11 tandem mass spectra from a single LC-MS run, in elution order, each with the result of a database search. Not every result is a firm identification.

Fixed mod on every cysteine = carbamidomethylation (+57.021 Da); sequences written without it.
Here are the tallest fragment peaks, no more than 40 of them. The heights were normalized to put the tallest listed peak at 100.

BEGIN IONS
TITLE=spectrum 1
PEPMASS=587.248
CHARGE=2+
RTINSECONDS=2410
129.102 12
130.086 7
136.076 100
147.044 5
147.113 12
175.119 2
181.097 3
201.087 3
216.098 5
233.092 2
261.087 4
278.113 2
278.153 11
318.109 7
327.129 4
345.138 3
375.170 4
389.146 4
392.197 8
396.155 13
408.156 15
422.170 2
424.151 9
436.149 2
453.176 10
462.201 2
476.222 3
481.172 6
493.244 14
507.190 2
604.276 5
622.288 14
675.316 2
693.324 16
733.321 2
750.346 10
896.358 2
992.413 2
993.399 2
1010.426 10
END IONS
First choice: YN[Ammonia-loss]YGAETNMK
Confidence: 70%
Close rivals: something else, probability 30%
Fragment assignments: 129.102 -> y1-H2O, 130.086 -> y1-NH3, 136.076 -> immonium Y, 147.113 -> y1, 201.087 -> int AE, 216.098 -> int TN, 233.092 -> a2, 261.087 -> b2, 278.153 -> y2, 318.109 -> int N[Ammonia-loss]YG, 327.129 -> int ETN-H2O, 345.138 -> int ETN, 375.170 -> y3-NH3, 389.146 -> int N[Ammonia-loss]YGA, 392.197 -> y3, 396.155 -> a3, 424.151 -> b3, 453.176 -> a4, 476.222 -> y4-NH3, 481.172 -> b4, 493.244 -> y4, 604.276 -> y5-H2O, 622.288 -> y5, 675.316 -> y6-H2O, 693.324 -> y6, 733.321 -> y7-NH3, 750.346 -> y7, 992.413 -> y9-H2O, 993.399 -> y9-NH3, 1010.426 -> y9

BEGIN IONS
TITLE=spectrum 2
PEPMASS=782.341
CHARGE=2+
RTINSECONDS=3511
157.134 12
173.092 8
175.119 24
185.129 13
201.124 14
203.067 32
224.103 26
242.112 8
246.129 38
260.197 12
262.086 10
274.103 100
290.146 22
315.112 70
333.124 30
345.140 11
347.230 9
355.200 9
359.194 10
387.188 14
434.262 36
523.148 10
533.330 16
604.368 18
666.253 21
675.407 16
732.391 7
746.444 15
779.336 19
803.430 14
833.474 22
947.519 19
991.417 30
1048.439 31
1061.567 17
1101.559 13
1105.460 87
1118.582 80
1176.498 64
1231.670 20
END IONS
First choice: SDALAGGPDITCDDR selected as M+1
Confidence: 99%
Close rivals: n/a
Calculated mass: 1561.6679 Da; Cleavages seen: 10 of 14; Order taken from the database: S1-D2, P8-D9, T11-D13
Fragment assignments: 157.134 -> int AL-CO, 175.119 -> y1, 185.129 -> int AL, 203.067 -> b2, 262.086 -> int TC, 274.103 -> b3, 290.146 -> y2, 359.194 -> a4, 387.188 -> b4, 666.253 -> y5, 779.336 -> y6, 991.417 -> y8, 1048.439 -> y9, 1105.460 -> y10, 1176.498 -> y11

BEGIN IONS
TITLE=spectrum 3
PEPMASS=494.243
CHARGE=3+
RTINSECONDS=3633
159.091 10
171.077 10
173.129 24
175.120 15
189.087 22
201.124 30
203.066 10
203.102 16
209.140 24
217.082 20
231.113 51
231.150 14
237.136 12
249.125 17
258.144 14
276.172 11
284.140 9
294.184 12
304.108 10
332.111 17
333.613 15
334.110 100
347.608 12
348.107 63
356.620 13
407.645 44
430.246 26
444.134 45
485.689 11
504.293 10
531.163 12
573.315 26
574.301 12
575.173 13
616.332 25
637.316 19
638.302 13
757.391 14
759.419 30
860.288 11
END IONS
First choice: EFSEDISNKPWK selected as M+1
Confidence: 45%
Close rivals: something else, probability 55%
Fragment assignments: 159.091 -> immonium W, 249.125 -> a2, 430.246 -> y3, 759.419 -> y6

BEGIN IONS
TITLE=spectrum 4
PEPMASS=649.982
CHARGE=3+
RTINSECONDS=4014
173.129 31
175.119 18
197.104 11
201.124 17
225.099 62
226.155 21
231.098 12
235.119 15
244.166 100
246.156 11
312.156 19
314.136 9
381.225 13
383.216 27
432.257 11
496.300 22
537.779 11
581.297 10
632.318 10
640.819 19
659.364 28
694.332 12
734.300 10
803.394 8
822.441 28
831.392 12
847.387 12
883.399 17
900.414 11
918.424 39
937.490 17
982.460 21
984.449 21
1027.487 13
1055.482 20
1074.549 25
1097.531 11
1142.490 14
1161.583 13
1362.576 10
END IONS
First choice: KITELGYCCYYIHAR selected as M+1
Confidence: 99%
Close rivals: n/a
Calculated mass: 1945.9179 Da; Cleavages seen: 8 of 14; Order taken from the database: K1-L5, G6-Y7, C9-Y10
Fragment assignments: 175.119 -> y1, 246.156 -> y2, 383.216 -> y3, 496.300 -> y4, 659.364 -> y5, 982.460 -> y7, 1142.490 -> y8, 1362.576 -> y10

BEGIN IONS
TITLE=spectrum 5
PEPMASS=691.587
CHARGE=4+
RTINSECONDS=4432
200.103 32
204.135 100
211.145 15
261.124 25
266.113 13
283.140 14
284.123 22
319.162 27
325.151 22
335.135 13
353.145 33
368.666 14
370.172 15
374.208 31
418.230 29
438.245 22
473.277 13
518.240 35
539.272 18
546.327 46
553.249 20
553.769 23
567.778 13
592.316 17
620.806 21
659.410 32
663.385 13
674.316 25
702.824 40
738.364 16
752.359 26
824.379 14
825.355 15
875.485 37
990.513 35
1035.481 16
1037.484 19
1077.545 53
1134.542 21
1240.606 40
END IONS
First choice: QATSPIEDSHGIEGVYSDSEIKVDGK selected as M+2
Confidence: 90%
Close rivals: n/a
Calculated mass: 2760.3090 Da; Cleavages seen: 10 of 25; Order taken from the database: Q1-A2, T3-V15, S19-E20, G25-K26
Fragment assignments: 200.103 -> b2, 204.135 -> y2, 211.145 -> int PI, 283.140 -> b3-H2O, 284.123 -> b3-NH3, 319.162 -> y3, 370.172 -> b4-H2O, 418.230 -> y4, 438.245 -> y8 2+, 539.272 -> y10 2+, 546.327 -> y5, 553.249 -> b11-H2O 2+, 620.806 -> y11 2+, 659.410 -> y6, 674.316 -> b13-H2O 2+, 702.824 -> b14-H2O 2+, 752.359 -> b15-H2O 2+, 824.379 -> b8-H2O, 875.485 -> y8, 990.513 -> y9, 1077.545 -> y10, 1240.606 -> y11

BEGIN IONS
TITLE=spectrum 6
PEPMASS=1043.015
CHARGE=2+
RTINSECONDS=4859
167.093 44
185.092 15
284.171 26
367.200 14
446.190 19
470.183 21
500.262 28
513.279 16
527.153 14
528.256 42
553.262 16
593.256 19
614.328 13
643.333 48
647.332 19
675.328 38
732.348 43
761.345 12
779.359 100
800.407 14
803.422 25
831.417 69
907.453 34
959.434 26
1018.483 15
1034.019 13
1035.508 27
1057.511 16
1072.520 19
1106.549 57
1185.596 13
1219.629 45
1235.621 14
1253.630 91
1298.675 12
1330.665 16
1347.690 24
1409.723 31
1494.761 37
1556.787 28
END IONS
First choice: DPGATTGGELLLGGSDPAHYR selected as M+1
Confidence: 85%
Close rivals: something else, probability 15%
Calculated mass: 2082.9970 Da; Cleavages seen: 5 of 20; Order taken from the database: D1-E9, G13-D16, P17-R21
Fragment assignments: 185.092 -> a2, 528.256 -> y10-NH3 2+, 643.333 -> y5, 959.434 -> y9, 1072.520 -> y10, 1185.596 -> y11, 1298.675 -> y12, 1409.723 -> y13-H2O

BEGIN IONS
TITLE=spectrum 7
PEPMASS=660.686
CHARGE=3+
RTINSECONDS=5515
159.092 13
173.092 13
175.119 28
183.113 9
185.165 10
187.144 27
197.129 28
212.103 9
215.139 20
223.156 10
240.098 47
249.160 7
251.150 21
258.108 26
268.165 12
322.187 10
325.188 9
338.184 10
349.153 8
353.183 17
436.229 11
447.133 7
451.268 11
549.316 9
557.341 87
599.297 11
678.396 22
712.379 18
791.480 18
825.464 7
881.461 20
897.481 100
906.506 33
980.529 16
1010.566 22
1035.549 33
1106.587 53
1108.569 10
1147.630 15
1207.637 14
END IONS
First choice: EQLYNALHLPQDPALTR selected as M+1
Confidence: 90%
Close rivals: n/a
Calculated mass: 1978.0272 Da; Cleavages seen: 6 of 16; Order taken from the database: E1-Q2, L3-L7, P10-D12, P13-T16
Fragment assignments: 175.119 -> y1, 187.144 -> int LT-CO, 197.129 -> int LT-H2O, 215.139 -> int LT, 223.156 -> int LH-CO, 240.098 -> b2-H2O, 251.150 -> int LH, 258.108 -> b2, 322.187 -> int ALH, 349.153 -> int YNA, 353.183 -> b3-H2O, 436.229 -> int NALH, 557.341 -> y5, 897.481 -> y8, 1010.566 -> y9, 1147.630 -> y10

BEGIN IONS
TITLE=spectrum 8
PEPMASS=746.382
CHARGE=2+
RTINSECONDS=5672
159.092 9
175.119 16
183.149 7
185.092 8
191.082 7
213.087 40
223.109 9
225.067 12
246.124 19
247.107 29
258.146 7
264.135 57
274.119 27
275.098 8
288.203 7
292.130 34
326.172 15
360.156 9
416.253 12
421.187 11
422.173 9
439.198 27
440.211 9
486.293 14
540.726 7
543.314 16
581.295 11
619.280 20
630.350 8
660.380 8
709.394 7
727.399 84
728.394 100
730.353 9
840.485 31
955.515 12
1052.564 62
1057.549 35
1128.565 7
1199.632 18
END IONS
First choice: QYFPDLPSGPLEK selected as M+1
Confidence: 99%
Close rivals: n/a
Calculated mass: 1489.7453 Da; Cleavages seen: 8 of 12; Order taken from the database: Q1-Y2, P10-K13
Fragment assignments: 185.092 -> int PS, 213.087 -> int PD, 258.146 -> y2-H2O, 264.135 -> a2, 274.119 -> b2-H2O, 292.130 -> b2, 326.172 -> int PDL, 360.156 -> int FPD, 421.187 -> b3-H2O, 422.173 -> b3-NH3, 439.198 -> b3, 486.293 -> y4, 543.314 -> y5, 581.295 -> int PSGPLE, 630.350 -> y6, 709.394 -> y7-H2O, 727.399 -> y7, 840.485 -> y8, 955.515 -> y9, 1052.564 -> y10, 1199.632 -> y11

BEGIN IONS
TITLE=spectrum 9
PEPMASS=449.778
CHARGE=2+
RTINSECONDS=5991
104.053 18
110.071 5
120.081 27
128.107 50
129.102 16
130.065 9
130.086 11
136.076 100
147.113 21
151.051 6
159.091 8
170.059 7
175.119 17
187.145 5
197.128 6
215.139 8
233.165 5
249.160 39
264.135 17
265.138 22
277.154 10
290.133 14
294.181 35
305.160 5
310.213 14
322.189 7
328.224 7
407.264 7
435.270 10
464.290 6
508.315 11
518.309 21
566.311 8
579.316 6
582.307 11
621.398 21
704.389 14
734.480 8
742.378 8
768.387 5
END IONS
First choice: YLITLFK selected as M+1
Confidence: 99%
Close rivals: n/a
Calculated mass: 896.5371 Da; Cleavages seen: 6 of 6; Order taken from the database: none
Fragment assignments: 120.081 -> immonium F, 129.102 -> y1-H2O, 130.086 -> y1-NH3, 136.076 -> immonium Y, 147.113 -> y1, 187.145 -> int IT-CO, 197.128 -> int IT-H2O, 215.139 -> int IT, 249.160 -> a2, 277.154 -> b2, 294.181 -> y2, 310.213 -> int LIT-H2O, 328.224 -> int LIT, 407.264 -> y3, 508.315 -> y4, 621.398 -> y5, 734.480 -> y6

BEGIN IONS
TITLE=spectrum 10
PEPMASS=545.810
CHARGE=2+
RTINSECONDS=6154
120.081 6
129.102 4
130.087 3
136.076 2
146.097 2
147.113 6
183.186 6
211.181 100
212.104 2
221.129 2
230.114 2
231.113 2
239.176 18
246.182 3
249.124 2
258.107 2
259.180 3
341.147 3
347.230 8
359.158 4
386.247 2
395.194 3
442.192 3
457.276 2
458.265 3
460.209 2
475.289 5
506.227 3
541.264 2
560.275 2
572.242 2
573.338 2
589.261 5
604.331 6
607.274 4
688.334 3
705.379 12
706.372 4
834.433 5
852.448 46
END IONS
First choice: [Delta:H(2)C(2)]-VIFTEQTVK
Confidence: 80%
Close rivals: something else, probability 20%
Fragment assignments: 120.081 -> immonium F, 129.102 -> y1-H2O, 130.087 -> y1-NH3, 147.113 -> y1, 211.181 -> a2, 212.104 -> int QT-H2O, 221.129 -> int FT-CO, 230.114 -> int QT, 231.113 -> int FT-H2O, 239.176 -> b2, 246.182 -> y2, 249.124 -> int FT, 258.107 -> int EQ, 341.147 -> int TEQ-H2O, 347.230 -> y3, 359.158 -> int TEQ, 386.247 -> b3, 457.276 -> y4-H2O, 458.265 -> y4-NH3, 475.289 -> y4, 506.227 -> int FTEQ, 604.331 -> y5, 705.379 -> y6, 834.433 -> y7-H2O, 852.448 -> y7

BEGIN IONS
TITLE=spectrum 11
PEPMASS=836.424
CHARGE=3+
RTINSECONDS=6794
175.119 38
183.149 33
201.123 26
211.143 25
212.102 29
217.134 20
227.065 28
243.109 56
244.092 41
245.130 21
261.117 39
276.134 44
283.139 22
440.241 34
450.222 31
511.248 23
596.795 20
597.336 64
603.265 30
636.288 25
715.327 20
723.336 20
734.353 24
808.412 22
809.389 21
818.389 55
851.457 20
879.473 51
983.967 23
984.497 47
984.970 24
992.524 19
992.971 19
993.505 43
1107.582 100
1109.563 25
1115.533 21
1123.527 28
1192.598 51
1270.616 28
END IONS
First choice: TERPIPNALDYIDFTHTLFQN selected as M+2
Confidence: 60%
Close rivals: something else, probability 40%
Fragment assignments: 243.109 -> y2-H2O, 244.092 -> y2-NH3, 261.117 -> y2, 283.139 -> int PNA, 440.241 -> b8 2+, 511.248 -> int PNALD, 597.336 -> b5, 879.473 -> b8, 983.967 -> b17-H2O 2+, 984.497 -> b17-NH3 2+, 1107.582 -> b10

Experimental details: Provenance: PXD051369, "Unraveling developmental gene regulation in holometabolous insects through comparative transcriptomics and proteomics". The specimen is from Bombyx mori. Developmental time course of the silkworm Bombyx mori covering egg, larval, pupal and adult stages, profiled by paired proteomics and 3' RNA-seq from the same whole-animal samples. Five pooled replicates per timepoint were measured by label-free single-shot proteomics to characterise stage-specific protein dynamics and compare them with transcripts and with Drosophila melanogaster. The digestion used trypsin. Setup: Orbitrap Exploris 480, HCD.